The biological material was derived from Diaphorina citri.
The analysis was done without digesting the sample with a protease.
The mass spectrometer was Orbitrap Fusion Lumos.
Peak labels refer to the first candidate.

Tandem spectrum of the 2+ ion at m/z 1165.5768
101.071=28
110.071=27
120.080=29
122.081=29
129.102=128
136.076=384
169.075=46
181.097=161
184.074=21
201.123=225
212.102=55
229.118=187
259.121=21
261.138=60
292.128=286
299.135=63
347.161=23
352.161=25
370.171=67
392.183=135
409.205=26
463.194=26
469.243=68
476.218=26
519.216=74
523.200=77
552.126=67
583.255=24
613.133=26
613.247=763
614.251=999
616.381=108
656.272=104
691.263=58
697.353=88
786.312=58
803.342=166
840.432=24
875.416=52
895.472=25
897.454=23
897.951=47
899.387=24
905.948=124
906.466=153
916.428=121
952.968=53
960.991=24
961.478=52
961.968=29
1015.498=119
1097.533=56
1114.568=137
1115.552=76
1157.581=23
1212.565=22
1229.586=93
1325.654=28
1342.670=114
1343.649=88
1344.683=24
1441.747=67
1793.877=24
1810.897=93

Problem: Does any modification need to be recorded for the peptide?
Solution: No, nothing to report.

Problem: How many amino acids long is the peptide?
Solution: Residue count: 20.

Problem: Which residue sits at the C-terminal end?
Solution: The residue is asparagine (N).

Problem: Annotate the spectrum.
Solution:
mz,ion
101.071,imm. Q
110.071,imm. H
120.080,imm. F
136.076,imm. Y
201.123,a2
212.102,internal PN
229.118,b2
292.128,internal YQ
299.135,internal PNS
370.171,internal PNSA
392.183,b3
469.243,internal PNSAV
519.216,y4
656.272,y5
786.312,y6-NH3
803.342,y6
897.454,b16-H2O 2+
897.951,b16-NH3 2+
899.387,y7-NH3
905.948,y16 2+
906.466,b16 2+
916.428,y7
960.991,y17-H2O 2+
961.478,y17-NH3 2+
1015.498,y8
1097.533,y9-NH3
1114.568,y9
1212.565,y10-NH3
1229.586,y10
1325.654,y11-NH3
1342.670,y11
1441.747,y12
1793.877,y16-NH3
1810.897,y16

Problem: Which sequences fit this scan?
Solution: DIYQPNSAVLDVVIFHRDDN, probability 99%

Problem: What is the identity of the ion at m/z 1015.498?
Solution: m/z 1015.498, ion y8, the last 8 residues (VIFHRDDN), charge 1+.

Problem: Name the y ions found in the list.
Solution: y4, y5, y6, y7, y8, y9, y10, y11, y12 and y16.

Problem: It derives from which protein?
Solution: Allergen Cr-PI (LOC103514781, A0A1S4EI64), residues 994 to 1013.